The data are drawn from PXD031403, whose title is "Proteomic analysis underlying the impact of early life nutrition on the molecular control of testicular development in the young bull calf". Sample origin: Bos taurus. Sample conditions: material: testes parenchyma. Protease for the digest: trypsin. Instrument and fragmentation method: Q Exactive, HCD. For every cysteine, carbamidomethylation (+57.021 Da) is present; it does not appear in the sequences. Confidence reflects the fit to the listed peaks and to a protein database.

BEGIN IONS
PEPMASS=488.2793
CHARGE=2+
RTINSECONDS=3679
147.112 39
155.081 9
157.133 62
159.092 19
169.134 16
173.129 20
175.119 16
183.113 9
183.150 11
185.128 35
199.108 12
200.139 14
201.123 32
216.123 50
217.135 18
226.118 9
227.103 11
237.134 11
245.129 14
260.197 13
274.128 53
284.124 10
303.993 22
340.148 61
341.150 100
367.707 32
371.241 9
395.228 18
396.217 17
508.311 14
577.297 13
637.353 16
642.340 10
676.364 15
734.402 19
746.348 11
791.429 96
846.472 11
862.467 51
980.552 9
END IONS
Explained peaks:
ion	m/z
y1	147.112
y3	395.228
y4	508.311
y5	637.353
y6	734.402
y6²⁺	367.707
y7	791.429
y7²⁺	396.217
y8	862.467
b2	185.128
a2	157.133
internal AGP	226.118
internal GPE	284.124
Leading candidate: LAGPELFTK
P(correct): 99%
Mods: none
Matched intensity: 42%
Species: Bos taurus
Neutral mass: 974.544 Da
Order taken from the database: F7-T8